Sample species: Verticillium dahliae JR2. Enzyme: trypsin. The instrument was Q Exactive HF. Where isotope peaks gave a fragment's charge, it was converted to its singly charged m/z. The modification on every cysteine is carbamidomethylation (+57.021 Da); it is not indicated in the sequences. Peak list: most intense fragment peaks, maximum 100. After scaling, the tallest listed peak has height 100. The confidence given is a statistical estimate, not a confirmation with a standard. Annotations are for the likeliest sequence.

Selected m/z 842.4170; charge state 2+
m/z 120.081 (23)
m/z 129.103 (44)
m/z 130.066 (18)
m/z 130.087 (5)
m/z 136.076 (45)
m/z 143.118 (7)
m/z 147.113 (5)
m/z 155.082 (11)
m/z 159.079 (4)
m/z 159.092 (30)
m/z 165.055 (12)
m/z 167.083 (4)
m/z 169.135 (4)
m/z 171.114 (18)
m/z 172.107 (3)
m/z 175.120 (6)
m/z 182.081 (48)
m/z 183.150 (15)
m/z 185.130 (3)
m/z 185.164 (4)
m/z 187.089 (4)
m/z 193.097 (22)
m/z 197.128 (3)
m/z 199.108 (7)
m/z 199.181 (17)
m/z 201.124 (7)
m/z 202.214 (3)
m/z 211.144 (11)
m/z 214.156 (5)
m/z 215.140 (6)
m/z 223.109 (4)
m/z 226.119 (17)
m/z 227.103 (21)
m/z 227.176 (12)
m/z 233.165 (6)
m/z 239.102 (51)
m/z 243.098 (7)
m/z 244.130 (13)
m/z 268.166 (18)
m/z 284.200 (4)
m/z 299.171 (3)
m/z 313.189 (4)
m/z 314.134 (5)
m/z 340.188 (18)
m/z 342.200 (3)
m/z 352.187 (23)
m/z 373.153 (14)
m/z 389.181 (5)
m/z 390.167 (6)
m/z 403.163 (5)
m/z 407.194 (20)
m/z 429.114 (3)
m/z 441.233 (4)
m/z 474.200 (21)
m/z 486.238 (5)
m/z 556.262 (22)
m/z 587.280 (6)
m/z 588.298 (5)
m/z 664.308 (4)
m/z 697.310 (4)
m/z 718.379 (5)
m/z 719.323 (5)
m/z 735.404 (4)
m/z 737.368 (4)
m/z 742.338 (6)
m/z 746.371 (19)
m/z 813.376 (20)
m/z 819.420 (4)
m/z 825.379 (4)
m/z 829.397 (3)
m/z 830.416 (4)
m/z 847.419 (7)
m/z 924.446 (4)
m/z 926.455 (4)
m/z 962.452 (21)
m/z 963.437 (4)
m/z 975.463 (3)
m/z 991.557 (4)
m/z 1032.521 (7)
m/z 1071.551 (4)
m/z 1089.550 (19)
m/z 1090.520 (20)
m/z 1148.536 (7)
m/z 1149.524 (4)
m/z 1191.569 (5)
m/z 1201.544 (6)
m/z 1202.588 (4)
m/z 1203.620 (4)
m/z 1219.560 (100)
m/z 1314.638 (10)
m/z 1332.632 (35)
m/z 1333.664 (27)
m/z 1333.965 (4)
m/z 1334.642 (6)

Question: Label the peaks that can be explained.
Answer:
* 182.081 = y1
* 239.102 = y2
* 352.187 = y3
* 244.130 = b2
* 407.194 = b3
* 746.371 = b6
* 847.419 = b7
* 962.452 = b8
* 1148.536 = b9
* 1219.560 = b10
* 1332.632 = b11
* 226.119 = b2-H2O
* 227.103 = b2-NH3
* 389.181 = b3-H2O
* 390.167 = b3-NH3
* 486.238 = b4-H2O
* 829.397 = b7-H2O
* 1201.544 = b10-H2O
* 1314.638 = b11-H2O
* 718.379 = a6
* 819.420 = a7
* 1191.569 = a10
* 143.118 = internal IG-CO
* 171.114 = internal IG
* 185.130 = internal AI
* 197.128 = internal IT-H2O
* 199.181 = internal II-CO
* 215.140 = internal IT
* 227.176 = internal II
* 340.188 = internal PEI
* 373.153 = internal DWA
* 403.163 = internal TDW
* 441.233 = internal PEIT
* 474.200 = internal TDWA
* 556.262 = internal PEITD
* 742.338 = internal PEITDW
* 136.076 = Y immonium
* 159.092 = W immonium

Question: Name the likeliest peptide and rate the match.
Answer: DKYPEITDWAIIGY
Estimated probability: 0.99
Could also be: none found

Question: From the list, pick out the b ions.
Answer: b2, b3, b6, b7, b8, b9, b10 and b11.

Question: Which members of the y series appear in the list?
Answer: y1, y2 and y3.

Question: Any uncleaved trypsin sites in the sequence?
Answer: 1 altogether: after K2.